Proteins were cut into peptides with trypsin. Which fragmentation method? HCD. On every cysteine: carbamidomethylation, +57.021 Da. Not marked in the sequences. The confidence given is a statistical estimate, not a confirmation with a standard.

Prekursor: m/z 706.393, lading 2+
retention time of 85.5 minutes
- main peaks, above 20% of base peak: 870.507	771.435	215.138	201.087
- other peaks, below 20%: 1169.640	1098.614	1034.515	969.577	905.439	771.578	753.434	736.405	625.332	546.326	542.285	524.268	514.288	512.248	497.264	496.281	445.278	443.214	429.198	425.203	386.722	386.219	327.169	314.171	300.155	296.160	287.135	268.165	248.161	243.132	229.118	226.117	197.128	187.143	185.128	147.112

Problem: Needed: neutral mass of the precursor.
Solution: The calculation (m/z − 1.00728) × 2 returns 1410.771 Da.

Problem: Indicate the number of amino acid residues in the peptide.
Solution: The peptide is 13 residues long.

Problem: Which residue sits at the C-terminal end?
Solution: Lysine, i.e. K.

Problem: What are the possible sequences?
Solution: ELAEVVPQTGQIK
Confidence: 0.99

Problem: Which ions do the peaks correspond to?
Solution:
- 147.11: y1
- 185.13: int. LA
- 197.13: int. VP
- 201.09: int. AE
- 215.14: a2
- 226.12: int. PQ
- 229.12: int. EV
- 243.13: b2
- 287.14: int. QTG
- 296.16: b3-18
- 300.16: int. AEV
- 314.17: b3
- 327.17: int. PQT
- 386.22: y7^2
- 425.20: b4-18
- 443.21: b4
- 445.28: y4
- 512.25: int. PQTGQ
- 514.29: a5
- 524.27: b5-18
- 542.29: b5
- 546.33: y5
- 625.33: int. PQTGQI
- 753.43: y7-18
- 771.44: y7
- 870.51: y8
- 969.58: y9
- 1098.61: y10
- 1169.64: y11